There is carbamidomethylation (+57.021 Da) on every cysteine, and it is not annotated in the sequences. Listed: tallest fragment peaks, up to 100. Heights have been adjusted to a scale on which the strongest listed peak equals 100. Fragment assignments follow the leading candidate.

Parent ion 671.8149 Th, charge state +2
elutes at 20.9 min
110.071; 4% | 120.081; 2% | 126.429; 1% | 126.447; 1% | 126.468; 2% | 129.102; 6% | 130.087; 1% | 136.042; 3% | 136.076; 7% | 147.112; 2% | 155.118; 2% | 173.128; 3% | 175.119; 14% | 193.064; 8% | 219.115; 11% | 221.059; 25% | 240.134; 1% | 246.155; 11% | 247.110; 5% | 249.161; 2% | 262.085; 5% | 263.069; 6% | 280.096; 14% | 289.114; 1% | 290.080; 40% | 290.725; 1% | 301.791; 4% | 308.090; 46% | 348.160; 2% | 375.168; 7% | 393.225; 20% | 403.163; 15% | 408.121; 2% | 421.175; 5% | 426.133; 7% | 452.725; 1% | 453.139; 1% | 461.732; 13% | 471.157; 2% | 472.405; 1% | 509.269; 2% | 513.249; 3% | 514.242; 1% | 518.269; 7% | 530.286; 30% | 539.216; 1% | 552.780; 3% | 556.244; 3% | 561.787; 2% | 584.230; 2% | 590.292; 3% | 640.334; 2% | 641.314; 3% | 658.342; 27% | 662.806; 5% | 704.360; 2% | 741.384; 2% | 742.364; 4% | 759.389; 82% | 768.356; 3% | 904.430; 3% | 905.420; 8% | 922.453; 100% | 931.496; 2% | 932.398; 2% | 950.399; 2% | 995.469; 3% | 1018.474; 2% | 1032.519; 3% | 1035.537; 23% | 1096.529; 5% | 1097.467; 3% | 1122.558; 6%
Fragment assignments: y1 +R (175.12) | y2 +A (246.16) | y3 +F (393.23) | y4 +H (530.29) | y5 +Q (658.34) | y6 +T (759.39) | y7 +Y (922.45) | y7++ (461.73) | y8 +L (1035.54) | y8++ (518.27) | y9 +S (1122.56) | y9++ (561.79) | y10++ +G (590.29) | b2 +M(+31.99)G (221.06) | b3 +S (308.09) | b4 +L (421.18) | b5 +Y (584.23) | b8 +TQH (950.40) | b9 +F (1097.47) | y4-NH3 (513.25) | y5-NH3 (641.31) | y6-H2O (741.38) | y6-NH3 (742.36) | y7-H2O (904.43) | y7-NH3 (905.42) | y7-H2O++ (452.73) | y8-H2O++ (509.27) | y9-H2O++ (552.78) | b3-H2O (290.08) | b4-H2O (403.16) | b8-H2O (932.40) | a1 (136.04) | a2 (193.06) | a3 (280.10) | a5 (556.24) | prec-H2O++ (662.81) | int. TQHF (514.24) | imm. H (110.07) | imm. F (120.08) | imm. Y (136.08)
Interpretation: M(+31.99)GSLYTQHFAR, fairly confident
Elemental formula: C58H87N17O18S; Monoisotopic mass: 1341.6136 Da; Precursor mass error: +1.2 ppm; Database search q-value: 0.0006; From protein: D-3-phosphoglycerate dehydrogenase (SMACR_03452, A0A8S8ZXM4); Measured neutral mass: 1341.615 Da; Order not fixed by the main ion series: none

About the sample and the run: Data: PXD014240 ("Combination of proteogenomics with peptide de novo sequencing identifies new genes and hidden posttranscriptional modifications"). Species of origin: Sordaria macrospora. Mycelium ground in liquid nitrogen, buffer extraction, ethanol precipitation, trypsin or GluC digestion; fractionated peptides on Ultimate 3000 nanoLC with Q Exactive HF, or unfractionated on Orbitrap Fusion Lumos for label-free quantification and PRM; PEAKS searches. Sample conditions: strain: R19027 (wild type); genotype: wild type; genome: PRJNA391581; material: mycelium; time: 7 days; medium: BMM liquid medium; method: trypsin digestion, pH 8. The proteins had been digested by trypsin.